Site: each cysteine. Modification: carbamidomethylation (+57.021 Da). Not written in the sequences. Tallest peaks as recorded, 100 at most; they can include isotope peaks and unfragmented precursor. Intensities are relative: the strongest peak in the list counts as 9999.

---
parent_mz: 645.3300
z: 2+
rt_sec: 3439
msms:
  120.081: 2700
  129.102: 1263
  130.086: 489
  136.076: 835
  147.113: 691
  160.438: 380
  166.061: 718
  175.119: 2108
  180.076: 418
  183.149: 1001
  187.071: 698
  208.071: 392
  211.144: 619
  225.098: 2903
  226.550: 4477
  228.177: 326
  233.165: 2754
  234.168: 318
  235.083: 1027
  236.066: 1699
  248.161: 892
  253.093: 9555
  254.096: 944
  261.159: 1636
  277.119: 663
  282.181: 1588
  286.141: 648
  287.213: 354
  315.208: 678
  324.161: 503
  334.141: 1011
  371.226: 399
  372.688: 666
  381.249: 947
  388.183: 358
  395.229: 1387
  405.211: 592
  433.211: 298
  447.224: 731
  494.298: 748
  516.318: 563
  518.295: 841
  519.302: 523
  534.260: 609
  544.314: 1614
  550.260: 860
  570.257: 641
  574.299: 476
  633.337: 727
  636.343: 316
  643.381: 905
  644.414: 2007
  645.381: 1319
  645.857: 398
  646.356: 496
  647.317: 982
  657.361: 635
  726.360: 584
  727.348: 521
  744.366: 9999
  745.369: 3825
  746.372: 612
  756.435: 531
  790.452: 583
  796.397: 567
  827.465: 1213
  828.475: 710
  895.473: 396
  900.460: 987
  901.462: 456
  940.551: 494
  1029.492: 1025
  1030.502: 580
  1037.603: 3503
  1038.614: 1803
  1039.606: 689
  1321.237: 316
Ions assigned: 175.12 y1 +R, 550.26 y4 +PYD, 647.32 y5 +P, 324.16 y5^2+, 744.37 y6 +P, 372.69 y6^2+, 900.46 y8 +GV, 1029.49 y9 +E, 261.16 b2 +LF, 447.22 b4 +EG, 726.36 y6-H2O, 727.35 y6-NH3, 233.17 a2, 286.14 internal-EGV, 334.14 internal-FEG, 433.21 internal-FEGV, 570.26 internal-PPPYD, 120.08 imm F, 136.08 imm Y, 234.17 a2 isotope, 745.37 y6 isotope, 746.37 y6 2nd isotope, 901.46 y8 isotope, 1030.50 y9 isotope
Best match: LFEGVPPPYDR
Assignment confidence: confident, 99%
PTMs: none | Formula: C61H88N14O17 | Calculated mass: 1288.6452 Da | Precursor mass error: +0.2 ppm | Bond coverage: 7 of 10 | Precursor neutral mass: 1288.645 Da | Order taken from the database: L1-F2, P8-D10
Further peaks fit a co-eluting peptide: DHPLAVYVFTK [z=2] - 147.11 y1, 248.16 y2, 253.09 b2, 395.23 y3, 494.30 y4, 633.34 b6, 657.36 y5, 796.40 b7, 827.47 y7, 940.55 y8, 1037.60 y9

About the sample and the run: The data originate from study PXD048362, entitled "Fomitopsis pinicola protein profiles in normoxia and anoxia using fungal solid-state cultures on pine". The origin of the sample is Fomitopsis pinicola. Digestion protease: trypsin. The experiment used Orbitrap Exploris 480 as its mass spectrometer.